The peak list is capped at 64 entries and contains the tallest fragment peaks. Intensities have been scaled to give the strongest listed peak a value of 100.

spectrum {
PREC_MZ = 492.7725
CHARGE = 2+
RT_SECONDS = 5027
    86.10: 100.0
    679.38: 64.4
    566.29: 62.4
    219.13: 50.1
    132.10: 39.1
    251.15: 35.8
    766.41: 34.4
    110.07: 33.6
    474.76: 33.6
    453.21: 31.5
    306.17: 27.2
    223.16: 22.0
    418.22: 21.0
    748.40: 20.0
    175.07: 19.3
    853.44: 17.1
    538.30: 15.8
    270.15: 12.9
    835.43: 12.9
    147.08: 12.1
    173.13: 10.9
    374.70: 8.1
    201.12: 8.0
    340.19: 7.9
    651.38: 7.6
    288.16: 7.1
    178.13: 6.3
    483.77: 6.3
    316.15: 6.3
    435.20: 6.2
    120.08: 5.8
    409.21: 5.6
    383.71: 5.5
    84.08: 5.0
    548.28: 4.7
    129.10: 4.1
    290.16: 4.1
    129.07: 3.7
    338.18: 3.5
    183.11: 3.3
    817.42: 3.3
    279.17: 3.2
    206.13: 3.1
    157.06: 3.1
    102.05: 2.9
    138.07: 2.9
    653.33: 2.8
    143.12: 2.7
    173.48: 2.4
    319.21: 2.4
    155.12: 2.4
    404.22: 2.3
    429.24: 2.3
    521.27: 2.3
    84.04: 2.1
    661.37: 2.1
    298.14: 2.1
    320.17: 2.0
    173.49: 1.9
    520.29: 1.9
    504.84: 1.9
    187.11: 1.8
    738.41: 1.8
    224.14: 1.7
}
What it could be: {"HLSDLISSL": "almost certain, 99%"}
Modified residues: none
Molecular formula: C43H73N11O15
Theoretical neutral mass: 983.5288 Da
Explained intensity: 83%
Residues whose order the peaks leave open: H1-L2
Fragment ions: 86.10 is imm. L/I; 110.07 is imm. H; 132.10 is y1; 147.08 is int. SS-CO; 157.06 is int. SS-H2O; 175.07 is int. SS; 201.12 is y2-H2O; 219.13 is y2; 223.16 is a2; 251.15 is b2; 288.16 is y3-H2O; 298.14 is int. LSD-H2O; 306.17 is y3; 316.15 is int. LSD; 320.17 is b3-H2O; 338.18 is b3; 340.19 is b6²⁺; 374.70 is b7-H2O²⁺; 383.71 is b7²⁺; 418.22 is b8-H2O²⁺; 429.24 is int. LSDL; 435.20 is b4-H2O; 453.21 is b4; 483.77 is p-H2O²⁺; 538.30 is a5; 548.28 is b5-H2O; 566.29 is b5; 651.38 is a6; 661.37 is b6-H2O; 679.38 is b6; 738.41 is a7; 748.40 is b7-H2O; 766.41 is b7; 835.43 is b8-H2O; 853.44 is b8

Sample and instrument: Sample: Homo sapiens. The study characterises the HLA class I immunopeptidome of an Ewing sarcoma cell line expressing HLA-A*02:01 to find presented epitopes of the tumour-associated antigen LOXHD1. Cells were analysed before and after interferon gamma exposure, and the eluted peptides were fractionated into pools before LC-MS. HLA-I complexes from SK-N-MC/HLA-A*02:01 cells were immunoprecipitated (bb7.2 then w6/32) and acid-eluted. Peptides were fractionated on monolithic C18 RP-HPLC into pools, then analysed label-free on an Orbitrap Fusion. Sample conditions: run type: fraction series; strain: SK-N-MC expressing HLA-A*02:01; material: cells; health: Ewing sarcoma; treatment: interferon gamma; dose: 100 IU/mL; time: 24 h; extract: HLA class I peptides (bb7.2 immunoprecipitation); fraction: 7. The peptides were analyzed without enzymatic digestion. Run on Orbitrap Fusion, fragmented with HCD.